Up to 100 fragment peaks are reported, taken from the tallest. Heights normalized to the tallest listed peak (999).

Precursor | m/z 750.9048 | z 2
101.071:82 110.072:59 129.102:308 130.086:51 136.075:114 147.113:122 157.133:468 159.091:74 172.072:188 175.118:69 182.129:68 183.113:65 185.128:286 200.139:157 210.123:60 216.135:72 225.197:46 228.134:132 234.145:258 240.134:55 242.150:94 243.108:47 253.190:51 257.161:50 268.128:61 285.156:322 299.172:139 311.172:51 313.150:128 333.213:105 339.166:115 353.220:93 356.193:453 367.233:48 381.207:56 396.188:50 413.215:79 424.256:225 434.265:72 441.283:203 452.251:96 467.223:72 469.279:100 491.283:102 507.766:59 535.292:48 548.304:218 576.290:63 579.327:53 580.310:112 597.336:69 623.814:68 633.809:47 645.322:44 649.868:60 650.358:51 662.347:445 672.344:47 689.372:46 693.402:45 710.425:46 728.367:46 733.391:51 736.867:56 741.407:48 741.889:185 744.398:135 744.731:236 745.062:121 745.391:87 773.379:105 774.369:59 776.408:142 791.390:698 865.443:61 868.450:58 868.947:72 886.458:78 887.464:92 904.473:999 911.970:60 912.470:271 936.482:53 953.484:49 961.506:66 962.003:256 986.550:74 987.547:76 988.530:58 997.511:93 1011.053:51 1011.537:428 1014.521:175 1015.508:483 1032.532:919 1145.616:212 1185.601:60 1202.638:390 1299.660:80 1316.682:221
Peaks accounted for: Imm-Q (101.07); y1-H2O (129.10); y1-NH3 (130.09); y1 (147.11); a2 (157.13); internal-NG (172.07); b2 (185.13); internal-LN-CO (200.14); y2-H2O (216.14); internal-LN (228.13); y2 (234.15); internal-LQ (242.15); internal-LNG (285.16); b3 (299.17); y3 (333.21); b4-NH3 (339.17); b4 (356.19); internal-NGLQ (413.22); y4 (434.27); a5 (441.28); b5-NH3 (452.25); b5 (469.28); y5 (491.28); y10-H2O++ (507.77); y6 (548.30); b6-H2O (579.33); b6-NH3 (580.31); b6 (597.34); y7-NH3 (645.32); y7 (662.35); b7 (710.43); y8-H2O (773.38); y8-NH3 (774.37); y8 (791.39); y9-H2O (886.46); y9 (904.47); b9-NH3 (936.48); y10-H2O (1014.52); y10-NH3 (1015.51); y10 (1032.53); y11 (1145.62); y12-NH3 (1185.60); y12 (1202.64); y13-NH3 (1299.66); y13 (1316.68)
Putative peptide: ALNGLQLENGGTVSK (99%)
Mass error: +0.5 ppm | Explained intensity: 66% | Protein: GTP cyclohydrolase 1 type 2 homolog (Amuc_0007, B2UL65) | Position in protein: 28-42 | Order taken from the database: A1-L2

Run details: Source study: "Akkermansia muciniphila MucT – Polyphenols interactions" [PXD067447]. Organism(s): Akkermansia muciniphila ATCC BAA-835. Experimental condition: strain: MucT (ATCC BAA-835); material: cells; medium: basal medium; treatment: vehicle control; time: 21 h. Proteins were subjected to digestion with trypsin. Spectra were acquired by HCD fragmentation; the instrument was Orbitrap Exploris 480.